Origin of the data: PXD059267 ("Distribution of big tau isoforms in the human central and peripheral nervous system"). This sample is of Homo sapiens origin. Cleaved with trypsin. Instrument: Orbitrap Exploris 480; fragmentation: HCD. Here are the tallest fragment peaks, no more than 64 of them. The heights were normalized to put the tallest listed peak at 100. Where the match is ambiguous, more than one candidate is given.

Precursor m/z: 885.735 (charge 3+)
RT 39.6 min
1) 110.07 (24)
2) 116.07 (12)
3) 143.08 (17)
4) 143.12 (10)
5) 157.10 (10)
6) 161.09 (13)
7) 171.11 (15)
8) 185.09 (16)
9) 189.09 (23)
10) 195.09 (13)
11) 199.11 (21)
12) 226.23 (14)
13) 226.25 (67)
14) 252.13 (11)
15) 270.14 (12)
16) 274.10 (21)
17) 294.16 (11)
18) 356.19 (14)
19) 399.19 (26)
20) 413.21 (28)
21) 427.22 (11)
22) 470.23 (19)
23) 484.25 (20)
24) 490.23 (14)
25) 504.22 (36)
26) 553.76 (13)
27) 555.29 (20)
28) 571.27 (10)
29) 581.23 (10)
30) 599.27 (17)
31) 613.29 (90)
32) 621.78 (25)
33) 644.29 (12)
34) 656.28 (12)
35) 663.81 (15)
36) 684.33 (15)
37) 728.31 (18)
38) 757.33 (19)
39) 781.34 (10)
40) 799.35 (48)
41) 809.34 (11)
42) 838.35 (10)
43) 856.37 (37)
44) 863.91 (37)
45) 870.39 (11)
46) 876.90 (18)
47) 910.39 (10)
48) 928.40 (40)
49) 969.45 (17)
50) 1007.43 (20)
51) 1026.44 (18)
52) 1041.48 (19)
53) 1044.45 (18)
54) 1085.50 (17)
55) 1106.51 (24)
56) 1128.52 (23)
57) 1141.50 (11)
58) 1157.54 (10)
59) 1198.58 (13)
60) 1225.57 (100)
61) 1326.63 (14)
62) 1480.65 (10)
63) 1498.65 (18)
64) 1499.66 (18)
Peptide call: STPTAEAEEAGIGDTPSLEDEAAGHVT (99%)
Modifications: none
Calculated monoisotopic mass: 2654.1831 Da
Precursor neutral mass: 2654.183 Da
Order not shown by the fragments: S1-T2, P3-G11, G13-D14, H25-T27
Fragment assignments:
* 110.07 = imm. H
* 143.08 = int(AA)
* 143.12 = int(GI-CO)
* 157.10 = int(PS-CO)
* 161.09 = a2
* 171.11 = int(GI)
* 185.09 = int(PS)
* 189.09 = b2
* 195.09 = int(GH)
* 199.11 = int(TP)
* 252.13 = int(PTA-H2O)
* 270.14 = int(PTA)
* 274.10 = int(GDT)
* 294.16 = int(GHV)
* 356.19 = y3
* 399.19 = int(PTAE)
* 413.21 = y4
* 427.22 = int(PSLE)
* 470.23 = int(PTAEA)
* 484.25 = y5
* 555.29 = y6
* 599.27 = int(PTAEAE)
* 613.29 = y12++
* 663.81 = y13++
* 684.33 = y7
* 781.34 = y8-H2O
* 799.35 = y8
* 910.39 = y9-H2O
* 928.40 = y9
* 1026.44 = b11-H2O
* 1041.48 = y10
* 1044.45 = b11
* 1128.52 = y11
* 1157.54 = b12
* 1225.57 = y12
* 1326.63 = y13
* 1480.65 = y15-H2O
* 1498.65 = y15
* 1499.66 = y15 isotope